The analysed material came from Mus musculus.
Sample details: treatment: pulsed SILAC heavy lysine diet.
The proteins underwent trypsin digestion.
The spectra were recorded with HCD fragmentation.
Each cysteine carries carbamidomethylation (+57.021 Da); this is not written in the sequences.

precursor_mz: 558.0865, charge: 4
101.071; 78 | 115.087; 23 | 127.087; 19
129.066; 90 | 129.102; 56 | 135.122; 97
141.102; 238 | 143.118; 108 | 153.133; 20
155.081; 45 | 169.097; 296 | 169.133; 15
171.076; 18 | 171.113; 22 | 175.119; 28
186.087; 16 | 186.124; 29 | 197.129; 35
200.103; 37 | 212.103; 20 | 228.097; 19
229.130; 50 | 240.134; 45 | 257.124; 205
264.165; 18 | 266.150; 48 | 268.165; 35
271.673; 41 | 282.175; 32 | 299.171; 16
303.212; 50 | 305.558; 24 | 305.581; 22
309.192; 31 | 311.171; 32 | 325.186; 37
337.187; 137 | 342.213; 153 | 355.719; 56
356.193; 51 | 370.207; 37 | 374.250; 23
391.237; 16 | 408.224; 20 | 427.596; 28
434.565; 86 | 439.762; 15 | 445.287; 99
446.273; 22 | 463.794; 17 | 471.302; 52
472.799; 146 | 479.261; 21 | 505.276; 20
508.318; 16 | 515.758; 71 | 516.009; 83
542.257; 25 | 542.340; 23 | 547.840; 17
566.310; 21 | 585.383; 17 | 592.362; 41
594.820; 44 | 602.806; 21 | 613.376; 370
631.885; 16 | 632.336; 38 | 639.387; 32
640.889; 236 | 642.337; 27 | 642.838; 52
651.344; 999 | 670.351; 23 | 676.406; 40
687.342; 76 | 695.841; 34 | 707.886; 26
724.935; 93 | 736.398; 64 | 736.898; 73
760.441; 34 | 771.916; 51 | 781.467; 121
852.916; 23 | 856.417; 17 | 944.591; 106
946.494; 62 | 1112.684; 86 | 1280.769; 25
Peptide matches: {"K[+6.0201]PAAAPAPAPAPAPAPAK[+6.0201]PK[+6.0201]EEK[+6.0201]": "99%"}
Calculated mass: 2228.3123 Da
Matched intensity: 37%
Bond coverage: 15 of 22
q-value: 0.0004
Protein match: Myosin light chain 1/3, skeletal muscle isoform (Myl1, P05977)
Taxon: Mus musculus
Observed mass: 2228.317 Da
Residues the ladder does not order: K1-A3, P16-E21
Annotated peaks:
b(7)	613.376
y(12)(2+)	640.889
y(8)(2+)	472.799
internal APAP	337.187
b(9)	781.467
y(8)	944.591
b(5)	445.287
y(1)-18	135.122
y(14)(2+)	724.935
y(10)	1112.684
b(8)(2+)	355.719
internal PAPAK[+6.0201]	471.302
b(3)	303.212
internal PAP	266.150
internal PAA	240.134
b(6)(2+)	271.673
y(11)(2+)	592.362
y(13)(2+)	676.406
y(2)	282.175
internal PAAA	311.171
y(12)(3+)	427.596
y(12)	1280.769
b(6)	542.340
b(4)	374.250
internal PAAAPA	479.261
internal PAAAP	408.224
y(1)	153.133
internal PAPAPA	505.276
y(2)-18	264.165
y(10)-18(2+)	547.840
a(7)	585.383
y(8)-18(2+)	463.794
y(12)-18(2+)	631.885
b(9)(2+)	391.237
y(9)(2+)	508.318
b(10)(2+)	439.762